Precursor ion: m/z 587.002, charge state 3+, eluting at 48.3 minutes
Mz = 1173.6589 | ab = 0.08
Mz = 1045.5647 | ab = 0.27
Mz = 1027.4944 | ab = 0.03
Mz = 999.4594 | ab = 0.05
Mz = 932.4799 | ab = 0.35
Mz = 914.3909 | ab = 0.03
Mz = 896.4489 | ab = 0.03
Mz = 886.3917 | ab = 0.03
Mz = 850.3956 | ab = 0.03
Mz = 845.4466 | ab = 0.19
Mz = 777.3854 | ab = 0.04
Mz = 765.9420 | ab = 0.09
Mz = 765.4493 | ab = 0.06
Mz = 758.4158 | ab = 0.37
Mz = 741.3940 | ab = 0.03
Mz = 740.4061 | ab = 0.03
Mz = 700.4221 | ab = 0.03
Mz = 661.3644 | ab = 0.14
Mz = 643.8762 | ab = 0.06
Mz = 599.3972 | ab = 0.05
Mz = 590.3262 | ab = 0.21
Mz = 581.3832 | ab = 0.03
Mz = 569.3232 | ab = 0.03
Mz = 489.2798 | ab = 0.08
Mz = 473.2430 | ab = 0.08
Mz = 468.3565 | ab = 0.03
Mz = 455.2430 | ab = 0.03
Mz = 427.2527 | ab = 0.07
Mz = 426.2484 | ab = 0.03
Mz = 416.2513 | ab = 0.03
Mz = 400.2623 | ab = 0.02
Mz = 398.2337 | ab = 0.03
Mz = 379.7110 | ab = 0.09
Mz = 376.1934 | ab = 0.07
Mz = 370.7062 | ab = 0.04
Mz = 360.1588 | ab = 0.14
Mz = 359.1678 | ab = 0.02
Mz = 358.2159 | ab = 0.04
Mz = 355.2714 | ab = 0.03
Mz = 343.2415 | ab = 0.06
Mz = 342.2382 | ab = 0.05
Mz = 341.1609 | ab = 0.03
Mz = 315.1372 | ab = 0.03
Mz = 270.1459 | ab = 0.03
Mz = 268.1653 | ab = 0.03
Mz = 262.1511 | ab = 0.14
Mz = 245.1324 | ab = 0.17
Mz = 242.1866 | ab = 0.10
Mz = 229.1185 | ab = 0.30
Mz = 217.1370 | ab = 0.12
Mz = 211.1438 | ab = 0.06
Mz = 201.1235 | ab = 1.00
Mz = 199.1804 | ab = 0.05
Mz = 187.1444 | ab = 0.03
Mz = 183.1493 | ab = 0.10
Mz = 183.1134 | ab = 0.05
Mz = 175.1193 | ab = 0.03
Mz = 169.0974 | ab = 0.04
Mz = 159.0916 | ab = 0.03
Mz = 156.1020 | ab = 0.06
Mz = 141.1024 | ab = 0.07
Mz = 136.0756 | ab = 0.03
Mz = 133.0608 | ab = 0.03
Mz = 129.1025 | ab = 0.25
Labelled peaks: 141.10 -> int. PA-CO; 169.10 -> int. PA; 175.12 -> y1; 201.12 -> a2; 217.14 -> int. IM-CO; 229.12 -> b2; 242.19 -> int. IK; 245.13 -> int. IM; 262.15 -> y2; 270.15 -> int. PAT; 355.27 -> int. LIK; 358.22 -> int. IML; 359.17 -> y3-NH3; 360.16 -> b3; 370.71 -> y7-H2O²⁺; 376.19 -> y3; 379.71 -> y7²⁺; 416.25 -> int. KLSS; 468.36 -> int. LIKL; 473.24 -> b4; 489.28 -> y4; 590.33 -> y5; 643.88 -> y12²⁺; 661.36 -> y6; 700.42 -> y13²⁺; 740.41 -> y7-H2O; 741.39 -> y7-NH3; 758.42 -> y7; 765.94 -> y14²⁺; 845.45 -> y8; 932.48 -> y9; 1045.56 -> y10; 1173.66 -> y11
ID: DIMLIKLSSPATLNSR
Conf.: 99%
Lower-ranked matches: none
Molecular formula: C76H135N21O24S | Calculated monoisotopic mass: 1757.9710 Da | Intensity explained: 75% | Cleavages seen: 14 of 15 | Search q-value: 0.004 | From protein: Trypsin (P00761) | Location: 92-107 | Specificity: one end was not made by the enzyme | Order not shown by the fragments: D1-I2

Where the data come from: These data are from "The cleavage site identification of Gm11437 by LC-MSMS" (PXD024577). Sample: Mus musculus. Sf9 culture medium purified by SP Sepharose and Superdex 200 chromatography, SDS-PAGE with Coomassie stain, in-gel digestion (trypsin, Asp-N+trypsin or trypsin+chymotrypsin), LC-MS/MS on Q Exactive. Conditions of this sample: strain: Sf9 cells; material: purified protein from culture medium (gel band); genotype: expression of mouse Gm11437-FLAG-His; extract: in-gel digestion. Proteins were proteolysed with trypsin. Mass spectrometer used: Q Exactive.